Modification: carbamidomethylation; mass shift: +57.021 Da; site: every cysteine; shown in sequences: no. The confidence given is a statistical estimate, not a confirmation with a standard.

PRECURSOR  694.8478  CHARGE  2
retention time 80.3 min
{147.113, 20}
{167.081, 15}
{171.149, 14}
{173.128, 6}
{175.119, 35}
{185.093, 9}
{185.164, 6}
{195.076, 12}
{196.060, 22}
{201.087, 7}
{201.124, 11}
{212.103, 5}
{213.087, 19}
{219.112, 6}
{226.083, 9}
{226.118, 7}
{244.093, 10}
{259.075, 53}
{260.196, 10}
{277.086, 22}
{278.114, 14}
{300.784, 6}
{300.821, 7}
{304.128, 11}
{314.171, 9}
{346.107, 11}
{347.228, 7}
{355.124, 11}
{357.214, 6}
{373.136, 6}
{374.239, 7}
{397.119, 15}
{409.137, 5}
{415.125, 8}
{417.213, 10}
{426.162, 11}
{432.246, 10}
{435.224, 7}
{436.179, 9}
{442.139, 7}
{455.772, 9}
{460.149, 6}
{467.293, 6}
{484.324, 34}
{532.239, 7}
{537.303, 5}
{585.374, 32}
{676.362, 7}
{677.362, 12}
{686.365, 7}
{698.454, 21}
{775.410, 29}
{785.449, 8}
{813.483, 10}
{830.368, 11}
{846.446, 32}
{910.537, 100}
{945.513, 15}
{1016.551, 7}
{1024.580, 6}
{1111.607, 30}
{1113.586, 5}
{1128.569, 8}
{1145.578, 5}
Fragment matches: y1 175.12 | b2-H2O 226.08 | b2 244.09 | b3-H2O 355.12 | b3 373.14 | b4-H2O 426.16 | y6 775.41 | y7 846.45 | y8 945.51 | y9 1016.55 | y10-NH3 1128.57
First choice: ENEAVAPEFINR (0.95)
Precursor error: +5.7 ppm
Intensity explained: 19%
Backbone bonds with an ion: 6 of 11
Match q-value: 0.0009
Neutral mass: 1387.681 Da
Likely co-fragmented peptide: EM[Oxidation]SNPDITPVLR/2 at m/z 694.35, with b2 277.09 | y4 484.32 | y5 585.37 | y6 698.45 | y7 813.48 | y8 910.54 | y9 1024.58 | y10 1111.61

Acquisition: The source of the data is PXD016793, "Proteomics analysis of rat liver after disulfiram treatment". Organism: Rattus norvegicus. Experimental condition: strain: Sprague-Dawley; material: liver; treatment: disulfiram; dose: 100 mg/kg body weight; medium: standard diet; time: 12 weeks. Peptides were produced with trypsin as the protease. Measured on Q Exactive (HCD).